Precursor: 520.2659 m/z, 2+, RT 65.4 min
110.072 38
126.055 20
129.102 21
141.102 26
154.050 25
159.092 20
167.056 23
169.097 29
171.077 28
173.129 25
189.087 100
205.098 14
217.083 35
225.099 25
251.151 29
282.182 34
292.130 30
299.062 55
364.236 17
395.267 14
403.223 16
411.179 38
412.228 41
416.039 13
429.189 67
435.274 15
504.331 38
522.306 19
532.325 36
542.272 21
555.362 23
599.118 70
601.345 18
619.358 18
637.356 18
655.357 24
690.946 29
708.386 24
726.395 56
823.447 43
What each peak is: y1 at 205.10 | y2 at 292.13 | y3 at 429.19 | y4 at 542.27 | y5 at 655.36 | y6 at 726.40 | y7 at 823.45 | y7^2 at 412.23 | b2 at 217.08 | y3-H2O at 411.18 | y6-H2O at 708.39 | y7-H2O^2 at 403.22 | a2 at 189.09 | internal PA-CO at 141.10 | internal PA at 169.10 | internal HS at 225.10 | internal LH at 251.15 | internal PAL at 282.18 | internal LLH at 364.24 | internal PALL at 395.27 | internal ALLH at 435.27 | internal PALLH at 532.33 | internal PALLHS at 619.36 | Imm-H at 110.07 | Imm-W at 159.09
Best hit: SEPALLHSW
Assignment confidence: almost certain, 99%
Elemental formula: C48H70N12O14
Monoisotopic mass: 1038.5134 Da
Precursor error: +3.7 ppm
Intensity explained: 66%
Protein: Protein FAM83A (FAM83A, Q86UY5)

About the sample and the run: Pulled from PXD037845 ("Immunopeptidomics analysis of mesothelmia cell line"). The origin of the sample is Homo sapiens. Protease digestion: not performed. MS/MS acquired on Orbitrap Fusion.